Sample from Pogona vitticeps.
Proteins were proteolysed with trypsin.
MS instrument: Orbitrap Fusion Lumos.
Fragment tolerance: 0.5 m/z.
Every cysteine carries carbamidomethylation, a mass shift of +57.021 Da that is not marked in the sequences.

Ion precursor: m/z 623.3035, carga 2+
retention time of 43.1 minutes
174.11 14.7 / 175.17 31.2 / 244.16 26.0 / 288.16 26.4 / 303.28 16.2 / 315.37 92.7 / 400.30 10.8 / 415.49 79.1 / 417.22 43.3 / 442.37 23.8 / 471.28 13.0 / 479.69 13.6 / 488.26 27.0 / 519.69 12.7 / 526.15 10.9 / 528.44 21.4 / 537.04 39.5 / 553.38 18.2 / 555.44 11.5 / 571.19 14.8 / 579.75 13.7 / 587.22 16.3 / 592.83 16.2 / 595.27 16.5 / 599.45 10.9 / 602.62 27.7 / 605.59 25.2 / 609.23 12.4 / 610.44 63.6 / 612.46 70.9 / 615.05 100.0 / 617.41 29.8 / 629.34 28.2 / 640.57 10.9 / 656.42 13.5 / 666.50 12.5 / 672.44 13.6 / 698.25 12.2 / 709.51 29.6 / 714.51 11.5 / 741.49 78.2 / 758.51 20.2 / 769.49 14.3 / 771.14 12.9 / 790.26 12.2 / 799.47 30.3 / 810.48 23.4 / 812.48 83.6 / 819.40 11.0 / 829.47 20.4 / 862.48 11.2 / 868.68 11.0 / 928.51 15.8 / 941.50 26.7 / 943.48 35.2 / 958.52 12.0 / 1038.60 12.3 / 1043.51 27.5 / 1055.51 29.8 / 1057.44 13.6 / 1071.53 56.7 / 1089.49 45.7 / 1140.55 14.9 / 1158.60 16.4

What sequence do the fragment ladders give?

The precursor appears at m/z 623.3035 with charge 2+; its neutral mass is 1244.592 Da.

The y ladder begins at 19.018 (water plus a proton) and is read from the C-terminus:
y1 175.17: +156.15 = R
y2 303.28: +128.11 = K/Q
y ion 629.34: +326.06 = possibly Y + Y
y ion 758.51: +129.17 = E
y ion 829.47: +70.96 = A
y ion 958.52: +129.05 = E
What is left from the last y ion to MH+: 287.08 = tentatively M + R, or T + W, order unknown

Beginning at a proton (1.007), read the b ions from the N-terminus:
b ion 174.11: +173.10 = an open gap
b ion 288.16: +114.05 = N
b ion 417.22: +129.06 = E
b ion 488.26: +71.04 = A
b ion 617.41: +129.15 = E
b ion 943.48: +326.07 = possibly Y + Y
b ion 1071.53: +128.05 = K/Q
Whole peptide (MH+, less water) minus the last b ion: 156.06 = R

Sequence with mass gaps: <gap 173.10>NEAE<gap 326.07>(K/Q)R.

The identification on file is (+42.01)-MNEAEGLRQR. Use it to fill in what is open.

- (+42.01)-M: calculated 173.051, observed 173.10
- GLR: calculated 326.207, observed 326.07
The whole peptide comes to 1244.593 Da, against 1244.592 measured.

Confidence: 99%
Ions assigned: 175.17 is y1, 303.28 is y2, 629.34 is y5, 315.37 is y5++, 758.51 is y6, 829.47 is y7, 415.49 is y7++, 958.52 is y8, 537.04 is y9++, 174.11 is b1, 288.16 is b2, 417.22 is b3, 488.26 is b4, 617.41 is b5, 943.48 is b8, 1071.53 is b9, 555.44 is y4-NH3, 612.46 is y5-NH3, 741.49 is y6-NH3, 812.48 is y7-NH3, 941.50 is y8-NH3, 471.28 is b4-NH3, 1043.51 is a9